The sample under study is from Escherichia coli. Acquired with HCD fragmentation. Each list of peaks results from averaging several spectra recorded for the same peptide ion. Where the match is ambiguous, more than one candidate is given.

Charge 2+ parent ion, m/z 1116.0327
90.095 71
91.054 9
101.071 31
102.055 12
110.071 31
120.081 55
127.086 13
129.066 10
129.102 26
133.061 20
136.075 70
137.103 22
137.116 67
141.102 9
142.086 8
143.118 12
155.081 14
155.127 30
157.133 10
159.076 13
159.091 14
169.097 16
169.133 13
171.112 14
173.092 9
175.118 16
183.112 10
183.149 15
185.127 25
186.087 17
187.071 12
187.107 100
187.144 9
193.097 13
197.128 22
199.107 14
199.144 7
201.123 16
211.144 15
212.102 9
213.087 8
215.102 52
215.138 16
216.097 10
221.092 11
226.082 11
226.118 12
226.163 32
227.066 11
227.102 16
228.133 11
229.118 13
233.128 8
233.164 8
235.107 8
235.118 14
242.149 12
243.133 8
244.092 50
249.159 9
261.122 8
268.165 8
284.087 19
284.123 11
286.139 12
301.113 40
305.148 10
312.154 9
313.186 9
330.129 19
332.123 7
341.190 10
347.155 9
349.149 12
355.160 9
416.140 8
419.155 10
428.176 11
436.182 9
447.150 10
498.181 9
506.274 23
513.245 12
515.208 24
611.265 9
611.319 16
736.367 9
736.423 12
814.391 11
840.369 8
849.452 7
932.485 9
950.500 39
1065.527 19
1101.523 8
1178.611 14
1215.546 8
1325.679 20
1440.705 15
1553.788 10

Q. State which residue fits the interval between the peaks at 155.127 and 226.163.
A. The match is alanine (A): gap 71.036, residue mass 71.037.

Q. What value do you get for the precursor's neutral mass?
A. Multiplying (m/z − 1.00728) by 2 gives a neutral mass of 2230.051 Da.

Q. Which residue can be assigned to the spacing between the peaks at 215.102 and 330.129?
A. The gap comes to 115.027. The residue that fits is aspartate (D), residue mass 115.027.

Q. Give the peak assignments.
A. 155.127: y(1) +K[Label:13C(6)15N(2)], 226.163: y(2) +A, 341.190: y(3) +D, 736.367: y(6) +R[Label:13C(6)15N(4)]ND, 849.452: y(7) +L, 950.500: y(8) +T, 1065.527: y(9) +D, 1178.611: y(10) +L, 1325.679: y(11) +F, 1440.705: y(12) +D, 1553.788: y(13) +L, 215.102: b(2) +DV, 330.129: b(3) +D, 515.208: b(5) +QG, 137.116: y(1)-H2O, 932.485: y(8)-H2O, 498.181: b(5)-NH3, 187.107: a(2), 301.113: int DQG, 349.149: int QGY, 416.140: int NDDA, 101.071: immonium Q, 120.081: immonium F, 136.075: immonium Y

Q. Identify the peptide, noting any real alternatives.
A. DVDQGYLDFLDTLR[Label:13C(6)15N(4)]NDDAK[Label:13C(6)15N(2)] 99%